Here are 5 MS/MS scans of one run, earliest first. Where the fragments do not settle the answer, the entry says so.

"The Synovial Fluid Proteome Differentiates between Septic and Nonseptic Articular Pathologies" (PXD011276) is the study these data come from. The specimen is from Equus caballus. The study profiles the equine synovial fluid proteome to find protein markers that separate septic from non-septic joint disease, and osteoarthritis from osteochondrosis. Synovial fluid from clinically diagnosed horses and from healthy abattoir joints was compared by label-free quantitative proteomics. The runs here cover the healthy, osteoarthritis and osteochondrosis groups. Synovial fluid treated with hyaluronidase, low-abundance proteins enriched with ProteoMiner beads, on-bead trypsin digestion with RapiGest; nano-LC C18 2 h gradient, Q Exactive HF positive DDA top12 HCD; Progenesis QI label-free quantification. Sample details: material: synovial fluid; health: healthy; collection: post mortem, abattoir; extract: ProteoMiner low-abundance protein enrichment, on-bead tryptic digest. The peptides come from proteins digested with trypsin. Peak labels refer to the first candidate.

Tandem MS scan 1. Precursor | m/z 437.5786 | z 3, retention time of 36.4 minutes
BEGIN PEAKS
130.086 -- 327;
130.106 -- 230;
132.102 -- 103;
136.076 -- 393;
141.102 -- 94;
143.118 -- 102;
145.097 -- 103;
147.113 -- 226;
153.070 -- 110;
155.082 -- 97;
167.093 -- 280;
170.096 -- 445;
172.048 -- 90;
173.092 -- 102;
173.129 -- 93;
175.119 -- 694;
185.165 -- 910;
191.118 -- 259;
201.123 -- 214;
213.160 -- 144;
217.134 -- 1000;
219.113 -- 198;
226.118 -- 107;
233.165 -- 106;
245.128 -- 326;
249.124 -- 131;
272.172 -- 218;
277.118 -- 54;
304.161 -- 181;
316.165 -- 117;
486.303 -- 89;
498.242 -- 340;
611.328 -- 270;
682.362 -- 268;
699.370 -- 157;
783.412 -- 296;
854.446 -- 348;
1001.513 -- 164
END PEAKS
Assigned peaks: 175.12 = y1, 185.17 = a2, 213.16 = b2, 304.16 = y2, 316.17 = int(PFA), 498.24 = y3, 611.33 = y4, 682.36 = y5, 783.41 = y6, 854.45 = y7, 1001.51 = y8
ID: LVPFATALH[+57.0215]ER (confidence 75%); or none of these (confidence 25%)

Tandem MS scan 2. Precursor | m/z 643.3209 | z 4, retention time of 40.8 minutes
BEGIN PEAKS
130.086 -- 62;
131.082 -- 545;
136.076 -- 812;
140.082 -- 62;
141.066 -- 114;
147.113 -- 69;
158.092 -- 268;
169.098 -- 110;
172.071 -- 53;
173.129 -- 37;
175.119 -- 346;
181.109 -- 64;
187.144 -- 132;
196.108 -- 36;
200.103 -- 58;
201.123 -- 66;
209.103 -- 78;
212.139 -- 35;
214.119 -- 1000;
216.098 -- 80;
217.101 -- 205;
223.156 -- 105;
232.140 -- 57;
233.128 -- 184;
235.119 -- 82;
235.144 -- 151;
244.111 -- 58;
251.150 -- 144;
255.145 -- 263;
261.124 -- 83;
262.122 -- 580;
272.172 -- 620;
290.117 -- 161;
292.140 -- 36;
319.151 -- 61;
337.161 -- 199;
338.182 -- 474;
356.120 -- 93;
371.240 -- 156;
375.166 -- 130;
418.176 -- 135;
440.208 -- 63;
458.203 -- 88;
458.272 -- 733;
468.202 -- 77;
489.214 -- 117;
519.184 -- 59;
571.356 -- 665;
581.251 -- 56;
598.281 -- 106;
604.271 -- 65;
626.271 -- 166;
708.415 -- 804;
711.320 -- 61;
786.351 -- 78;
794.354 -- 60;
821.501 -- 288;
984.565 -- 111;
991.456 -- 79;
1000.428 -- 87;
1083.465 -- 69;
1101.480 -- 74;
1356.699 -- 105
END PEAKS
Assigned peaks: 131.08 = a1, 136.08 = imm Y, 158.09 = y1-NH3, 172.07 = int(GN), 173.13 = int(LS-CO), 175.12 = y1, 181.11 = int(AH-CO), 200.10 = int(QA), 201.12 = int(LS), 209.10 = int(AH), 216.10 = int(NT), 223.16 = int(LH-CO), 233.13 = int(PY-CO), 235.12 = int(HP), 251.15 = int(LH), 255.15 = y2-NH3, 261.12 = int(PY), 262.12 = a2, 272.17 = y2, 290.12 = b2, 337.16 = int(QAH), 338.18 = int(HLS), 371.24 = y3, 375.17 = int(PYN), 418.18 = b3, 458.27 = y4, 468.20 = int(MQAH), 489.21 = b4, 571.36 = y5, 598.28 = a5, 626.27 = b5, 708.42 = y6, 821.50 = y7, 984.57 = y8, 991.46 = b18-H2O^2, 1000.43 = b8, 1083.47 = b9-H2O, 1101.48 = b9, 1356.70 = y13
ID: [+57.0215]-TMQAHPYNTLGGSGNYLHLSVPR (confidence 75%); or none of these (confidence 25%)

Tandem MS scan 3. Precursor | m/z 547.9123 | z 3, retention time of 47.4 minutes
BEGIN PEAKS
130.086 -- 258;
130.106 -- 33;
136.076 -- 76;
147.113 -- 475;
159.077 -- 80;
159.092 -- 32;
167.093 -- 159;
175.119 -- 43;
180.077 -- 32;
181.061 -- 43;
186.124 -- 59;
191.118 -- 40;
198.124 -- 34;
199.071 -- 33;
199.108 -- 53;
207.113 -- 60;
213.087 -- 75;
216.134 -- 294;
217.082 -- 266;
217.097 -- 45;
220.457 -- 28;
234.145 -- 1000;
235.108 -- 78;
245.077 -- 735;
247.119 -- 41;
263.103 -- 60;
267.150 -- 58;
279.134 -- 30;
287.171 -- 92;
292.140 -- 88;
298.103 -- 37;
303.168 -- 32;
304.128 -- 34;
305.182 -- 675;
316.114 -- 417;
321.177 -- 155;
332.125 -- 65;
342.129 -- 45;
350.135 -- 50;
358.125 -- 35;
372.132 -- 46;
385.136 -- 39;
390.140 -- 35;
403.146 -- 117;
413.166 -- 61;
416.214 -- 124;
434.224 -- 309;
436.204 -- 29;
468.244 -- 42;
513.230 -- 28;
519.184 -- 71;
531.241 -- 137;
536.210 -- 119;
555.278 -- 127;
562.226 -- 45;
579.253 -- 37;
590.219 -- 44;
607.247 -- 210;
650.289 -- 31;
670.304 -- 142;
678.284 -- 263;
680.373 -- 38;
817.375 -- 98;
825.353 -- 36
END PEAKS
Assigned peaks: 130.09 = y1-NH3, 147.11 = y1, 167.09 = a1, 207.11 = int(SF-CO), 213.09 = int(PD), 216.13 = y2-H2O, 217.08 = int(DE-CO), 217.10 = int(SF-H2O), 234.15 = y2, 235.11 = int(SF), 245.08 = int(DE), 263.10 = int(FD), 292.14 = b2, 298.10 = int(DEA-H2O), 303.17 = y3-H2O, 304.13 = b5^2, 316.11 = int(DEA), 321.18 = y3, 332.13 = int(FDS-H2O), 342.13 = int(PDE), 350.14 = int(FDS), 413.17 = int(PDEA), 468.24 = y4, 536.21 = b4, 555.28 = y5, 579.25 = a5, 607.25 = b5, 650.29 = a6, 670.30 = y6, 678.28 = b6, 817.38 = y7, 825.35 = b7
ID: [+57.0215]-HPDEAAFFDSFSSK (confidence 60%); or H[+57.0215]PDEAAFFDSFSSK (confidence 15%); or none of these (confidence 25%)
The fragments leave the site open.

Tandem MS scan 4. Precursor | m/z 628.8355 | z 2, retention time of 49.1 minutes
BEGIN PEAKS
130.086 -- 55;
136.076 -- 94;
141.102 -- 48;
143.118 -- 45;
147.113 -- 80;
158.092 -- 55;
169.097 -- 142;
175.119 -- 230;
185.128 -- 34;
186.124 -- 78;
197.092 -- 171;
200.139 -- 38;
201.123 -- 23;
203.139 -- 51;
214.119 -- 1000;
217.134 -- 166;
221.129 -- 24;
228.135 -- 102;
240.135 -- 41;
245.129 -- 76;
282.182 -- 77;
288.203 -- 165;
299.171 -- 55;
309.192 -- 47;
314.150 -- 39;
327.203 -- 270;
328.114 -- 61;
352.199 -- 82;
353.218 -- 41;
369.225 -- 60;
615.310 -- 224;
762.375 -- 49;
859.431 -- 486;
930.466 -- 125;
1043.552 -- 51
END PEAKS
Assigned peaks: 141.10 = int(AP-CO), 158.09 = y1-NH3, 169.10 = int(AP), 175.12 = y1, 185.13 = int(LA), 186.12 = a2, 197.09 = b2-NH3, 200.14 = int(NL-CO), 214.12 = b2, 217.13 = int(PF-CO), 228.14 = int(NL), 245.13 = int(PF), 282.18 = int(LAP), 288.20 = y2, 299.17 = int(NLA), 309.19 = b3-H2O, 314.15 = int(PFS[-18.0106]), 327.20 = b3, 328.11 = int(S[-18.0106]EE), 615.31 = y5, 762.38 = y6, 859.43 = y7, 930.47 = y8, 1043.55 = y9
ID: VNLAPFS[-18.0106]EELR (confidence 35%); or VNLAPFSE[-18.0106]ELR (confidence 25%); or VNLAPFSEE[-18.0106]LR (confidence 25%)
The fragments leave the site open.

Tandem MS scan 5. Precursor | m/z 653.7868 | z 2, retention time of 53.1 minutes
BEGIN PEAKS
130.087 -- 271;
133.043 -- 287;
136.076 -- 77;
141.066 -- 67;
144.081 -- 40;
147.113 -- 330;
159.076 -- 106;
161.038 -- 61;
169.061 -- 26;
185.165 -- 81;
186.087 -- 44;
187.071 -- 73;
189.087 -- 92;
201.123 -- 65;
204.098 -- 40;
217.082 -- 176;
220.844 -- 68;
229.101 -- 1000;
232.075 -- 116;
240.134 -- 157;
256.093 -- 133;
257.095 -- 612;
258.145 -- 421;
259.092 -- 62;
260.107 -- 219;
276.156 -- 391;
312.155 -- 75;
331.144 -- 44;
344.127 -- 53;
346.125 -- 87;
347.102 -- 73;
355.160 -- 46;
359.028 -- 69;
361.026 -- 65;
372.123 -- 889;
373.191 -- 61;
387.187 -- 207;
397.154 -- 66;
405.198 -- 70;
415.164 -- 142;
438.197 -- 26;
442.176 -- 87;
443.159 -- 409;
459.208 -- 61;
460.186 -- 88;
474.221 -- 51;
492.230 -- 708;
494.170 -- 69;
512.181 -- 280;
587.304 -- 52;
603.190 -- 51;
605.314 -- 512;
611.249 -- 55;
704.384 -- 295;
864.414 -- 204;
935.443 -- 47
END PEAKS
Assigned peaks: 130.09 = y1-NH3, 133.04 = imm C(cam), 147.11 = y1, 159.08 = int(DA-CO), 187.07 = int(DA), 189.09 = int(SE-CO), 201.12 = int(IS), 217.08 = int(SE), 229.10 = a2, 232.08 = int(AC[+57.0215]), 257.10 = b2, 258.15 = y2-H2O, 259.09 = int(EE), 260.11 = int(C[+57.0215]V), 276.16 = y2, 331.14 = int(AC[+57.0215]V), 344.13 = a3, 346.13 = int(SEE), 347.10 = int(DAC[+57.0215]), 372.12 = b3, 373.19 = int(C[+57.0215]VI), 387.19 = y3-H2O, 405.20 = y3, 415.16 = a4, 443.16 = b4, 459.21 = int(ISEE), 460.19 = int(LDAC[+57.0215]), 474.22 = y4-H2O, 492.23 = y4, 587.30 = y5-H2O, 603.19 = b5, 605.31 = y5, 704.38 = y6, 864.41 = y7, 935.44 = y8
ID: C[+39.9949]LDAC[+57.0215]VISEEK (confidence 75%); or none of these (confidence 25%)